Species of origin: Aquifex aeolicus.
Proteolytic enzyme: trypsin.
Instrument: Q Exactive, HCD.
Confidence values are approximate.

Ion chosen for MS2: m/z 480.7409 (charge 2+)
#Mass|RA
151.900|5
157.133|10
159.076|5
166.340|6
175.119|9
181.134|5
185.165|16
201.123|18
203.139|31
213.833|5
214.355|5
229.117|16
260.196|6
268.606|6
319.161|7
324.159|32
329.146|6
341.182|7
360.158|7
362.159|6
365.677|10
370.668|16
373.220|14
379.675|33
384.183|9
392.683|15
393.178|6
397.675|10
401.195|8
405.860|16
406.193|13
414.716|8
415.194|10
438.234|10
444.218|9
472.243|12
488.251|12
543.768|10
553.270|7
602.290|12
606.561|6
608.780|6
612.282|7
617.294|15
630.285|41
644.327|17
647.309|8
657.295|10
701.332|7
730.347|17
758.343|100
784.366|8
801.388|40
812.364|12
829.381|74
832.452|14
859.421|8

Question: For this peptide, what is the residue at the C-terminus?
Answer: It is leucine or isoleucine (L/I).

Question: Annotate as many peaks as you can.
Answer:
203.139,y2 +AI
859.421,y8
159.076,b2 +TG
444.218,b4 +ER
630.285,b6 +GE
758.343,b7 +Q
379.675,b7^2
829.381,b8 +A
415.194,b8^2
370.668,b7-H2O^2
602.290,a6
730.347,a7
801.388,a8
329.146,EQA internal

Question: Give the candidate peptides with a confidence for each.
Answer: TGERGEQAI (firm, 99%)

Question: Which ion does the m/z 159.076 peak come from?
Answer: m/z: 159.076 | Ion: b2 | Description: the first 2 residues (TG), charge 1+

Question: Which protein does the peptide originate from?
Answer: Nitrogen regulatory protein P-II (glnB, O66513), residues 104 to 112.

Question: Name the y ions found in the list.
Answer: y2 and y8.